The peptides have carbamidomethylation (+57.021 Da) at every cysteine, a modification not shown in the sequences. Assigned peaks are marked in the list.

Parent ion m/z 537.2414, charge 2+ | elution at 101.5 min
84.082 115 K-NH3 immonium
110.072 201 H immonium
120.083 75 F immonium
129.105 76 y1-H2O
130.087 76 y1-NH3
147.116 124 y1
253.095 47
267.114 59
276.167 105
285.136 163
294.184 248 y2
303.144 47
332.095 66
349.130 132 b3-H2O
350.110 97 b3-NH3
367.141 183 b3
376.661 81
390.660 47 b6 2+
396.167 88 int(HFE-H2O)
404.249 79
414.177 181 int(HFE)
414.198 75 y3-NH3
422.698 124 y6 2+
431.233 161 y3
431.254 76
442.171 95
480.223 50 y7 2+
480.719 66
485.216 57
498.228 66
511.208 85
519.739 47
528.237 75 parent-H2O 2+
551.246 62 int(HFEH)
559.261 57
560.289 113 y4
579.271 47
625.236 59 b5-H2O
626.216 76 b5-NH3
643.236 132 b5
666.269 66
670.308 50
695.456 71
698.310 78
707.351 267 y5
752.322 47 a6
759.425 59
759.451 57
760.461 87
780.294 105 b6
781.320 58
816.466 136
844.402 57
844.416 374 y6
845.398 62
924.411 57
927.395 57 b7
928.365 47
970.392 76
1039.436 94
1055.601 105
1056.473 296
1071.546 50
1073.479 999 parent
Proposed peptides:
1. NDHFEHFK 0.99
Modifications: none
Monoisotopic mass: 1072.4726 Da
Mass error: -4.1 ppm
Protein match: Epoxyqueuosine reductase QueH (queH, A0A7K1NYZ3)
Precursor neutral mass: 1072.468 Da
Residues whose order the peaks leave open: none

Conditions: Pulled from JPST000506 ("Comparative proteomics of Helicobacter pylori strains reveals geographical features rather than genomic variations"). Proteins were cut into peptides with trypsin.